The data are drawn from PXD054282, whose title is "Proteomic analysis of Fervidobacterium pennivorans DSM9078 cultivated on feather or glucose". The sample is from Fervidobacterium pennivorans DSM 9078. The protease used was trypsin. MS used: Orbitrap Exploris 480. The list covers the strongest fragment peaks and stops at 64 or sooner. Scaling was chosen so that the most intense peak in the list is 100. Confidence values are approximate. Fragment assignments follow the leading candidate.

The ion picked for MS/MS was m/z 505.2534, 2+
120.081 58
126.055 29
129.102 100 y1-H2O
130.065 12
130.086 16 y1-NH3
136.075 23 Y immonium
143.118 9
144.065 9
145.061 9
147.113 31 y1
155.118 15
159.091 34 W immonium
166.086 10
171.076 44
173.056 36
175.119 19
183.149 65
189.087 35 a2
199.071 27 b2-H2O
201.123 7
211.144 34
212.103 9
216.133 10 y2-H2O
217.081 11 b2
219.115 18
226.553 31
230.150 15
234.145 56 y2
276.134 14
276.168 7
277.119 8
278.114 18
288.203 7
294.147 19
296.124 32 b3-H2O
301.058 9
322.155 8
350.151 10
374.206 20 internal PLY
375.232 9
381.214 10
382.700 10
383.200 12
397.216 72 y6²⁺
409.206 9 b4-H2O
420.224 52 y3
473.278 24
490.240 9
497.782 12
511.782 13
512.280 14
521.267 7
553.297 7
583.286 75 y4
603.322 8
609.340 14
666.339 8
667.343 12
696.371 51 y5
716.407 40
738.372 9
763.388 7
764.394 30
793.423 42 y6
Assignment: ESPLYWSK - high
PTMs: none
Formula: C48H68N10O14
Explained intensity: 47%
Bond coverage: 6 of 7
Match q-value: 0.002
Precursor neutral mass: 1008.492 Da
Residues the ladder does not order: E1-S2